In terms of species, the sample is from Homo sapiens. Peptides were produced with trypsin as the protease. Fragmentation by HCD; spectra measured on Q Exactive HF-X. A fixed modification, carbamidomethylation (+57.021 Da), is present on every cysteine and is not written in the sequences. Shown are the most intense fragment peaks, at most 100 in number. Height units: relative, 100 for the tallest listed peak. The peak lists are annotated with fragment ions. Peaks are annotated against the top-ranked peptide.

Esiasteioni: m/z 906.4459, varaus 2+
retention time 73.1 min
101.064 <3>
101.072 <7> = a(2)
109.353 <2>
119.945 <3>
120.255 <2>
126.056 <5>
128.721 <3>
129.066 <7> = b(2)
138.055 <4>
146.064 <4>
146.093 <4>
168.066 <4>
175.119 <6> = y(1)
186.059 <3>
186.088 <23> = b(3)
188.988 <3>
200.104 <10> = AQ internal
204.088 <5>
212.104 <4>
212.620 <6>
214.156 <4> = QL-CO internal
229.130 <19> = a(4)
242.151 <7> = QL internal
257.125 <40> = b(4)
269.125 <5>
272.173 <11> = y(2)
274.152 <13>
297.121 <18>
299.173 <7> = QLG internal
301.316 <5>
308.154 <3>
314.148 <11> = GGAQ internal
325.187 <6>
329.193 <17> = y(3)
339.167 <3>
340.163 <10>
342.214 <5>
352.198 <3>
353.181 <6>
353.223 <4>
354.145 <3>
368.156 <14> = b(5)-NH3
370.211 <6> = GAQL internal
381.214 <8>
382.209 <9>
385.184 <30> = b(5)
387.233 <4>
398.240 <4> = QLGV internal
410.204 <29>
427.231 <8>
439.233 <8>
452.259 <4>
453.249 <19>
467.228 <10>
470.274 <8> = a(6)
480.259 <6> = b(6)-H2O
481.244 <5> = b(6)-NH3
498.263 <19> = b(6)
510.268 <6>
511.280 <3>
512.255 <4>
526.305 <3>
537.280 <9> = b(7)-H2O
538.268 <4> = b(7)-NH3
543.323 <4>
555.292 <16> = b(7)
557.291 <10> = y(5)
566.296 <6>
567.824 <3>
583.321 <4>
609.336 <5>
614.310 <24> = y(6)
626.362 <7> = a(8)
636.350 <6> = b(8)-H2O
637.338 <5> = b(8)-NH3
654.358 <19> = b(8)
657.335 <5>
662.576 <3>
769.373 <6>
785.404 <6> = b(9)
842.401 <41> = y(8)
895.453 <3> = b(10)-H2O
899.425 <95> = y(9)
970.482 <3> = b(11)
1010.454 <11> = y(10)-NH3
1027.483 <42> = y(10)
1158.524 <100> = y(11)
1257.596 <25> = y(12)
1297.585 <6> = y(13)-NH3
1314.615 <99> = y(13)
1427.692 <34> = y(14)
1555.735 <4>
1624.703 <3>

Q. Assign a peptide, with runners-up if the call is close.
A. AGGAQLGVMQGPMGPMGPR - near certain

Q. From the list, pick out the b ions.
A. b2, b3, b4, b5, b6, b7, b8, b9 and b11.

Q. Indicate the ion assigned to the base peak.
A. Ion y(11) is the peak at m/z 1158.524: the last 11 residues (MQGPMGPMGPR), charge 1+.